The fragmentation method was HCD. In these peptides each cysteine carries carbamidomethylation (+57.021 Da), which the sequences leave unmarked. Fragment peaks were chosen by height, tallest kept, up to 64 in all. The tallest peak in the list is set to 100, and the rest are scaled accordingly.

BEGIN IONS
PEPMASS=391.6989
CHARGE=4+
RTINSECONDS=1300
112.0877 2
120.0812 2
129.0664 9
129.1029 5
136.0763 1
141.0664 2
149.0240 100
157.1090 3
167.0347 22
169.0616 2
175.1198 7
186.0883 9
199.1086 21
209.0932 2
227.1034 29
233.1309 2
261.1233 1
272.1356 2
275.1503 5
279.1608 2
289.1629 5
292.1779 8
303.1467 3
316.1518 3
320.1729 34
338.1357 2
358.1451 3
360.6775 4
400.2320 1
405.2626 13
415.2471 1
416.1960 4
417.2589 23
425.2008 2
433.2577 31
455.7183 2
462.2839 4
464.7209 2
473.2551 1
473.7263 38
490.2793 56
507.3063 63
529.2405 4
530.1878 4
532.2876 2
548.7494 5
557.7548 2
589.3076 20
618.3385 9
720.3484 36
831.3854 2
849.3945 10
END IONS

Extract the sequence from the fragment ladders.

A precursor at m/z 391.6989 with charge 4+ means a neutral mass of 1562.766 Da.

Series: y; read from: C-terminus; start: water plus a proton (19.018):
y1 175.1198: +156.1020 = R
y2 289.1629: +114.0431 = N
y3 417.2589: +128.0960 = K
y4 532.2876: +115.0287 = D
y5 589.3076: +57.0200 = G
y6 720.3484: +131.0408 = M
y7 849.3945: +129.0461 = E
Final y -> MH+: 714.38 = a gap that this step does not resolve

The b ladder begins at 1.007 (a proton) and is read from the N-terminus:
b2 320.1729: +319.1656 = possibly R + Y (order not shown)
b3 433.2577: +113.0848 = L/I
b4 490.2793: +57.0216 = G
b5 618.3385: +128.0592 = Q

Joining the ladders at b 618.3385 and y 849.3945: 97.05 = P

That gives [319.1656]LGQPEMGDKNR; these steps do not settle the rest. L is written for L/I.

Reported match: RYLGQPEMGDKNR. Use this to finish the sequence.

- RY: calculated 319.164, observed 319.1656
Its calculated mass is 1562.762 Da, and the precursor gives 1562.766.

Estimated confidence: 99%
Fragment ions: y1 at 175.1198; y2 at 289.1629; y3 at 417.2589; y4 at 532.2876; y5 at 589.3076; y6 at 720.3484; y6^2 at 360.6775; y7 at 849.3945; y7^2 at 425.2008; y8^2 at 473.7263; y8^3 at 316.1518; b2 at 320.1729; b3 at 433.2577; b4 at 490.2793; b5 at 618.3385; y1-H2O at 157.1090; y2-NH3 at 272.1356; y3-NH3 at 400.2320; y7-H2O at 831.3854; y7-H2O^2 at 416.1960; y8-H2O^2 at 464.7209; y9-NH3^2 at 529.2405; y10-NH3^2 at 557.7548; b2-NH3 at 303.1467; b3-H2O at 415.2471; b4-NH3 at 473.2551; a2 at 292.1779; a3 at 405.2626; a4 at 462.2839; internal-GQ at 186.0883; internal-PE-CO at 199.1086; internal-PE-H2O at 209.0932; internal-PE at 227.1034; internal-PEM at 358.1451; R-NH3 immonium at 112.0877; Y immonium at 136.0763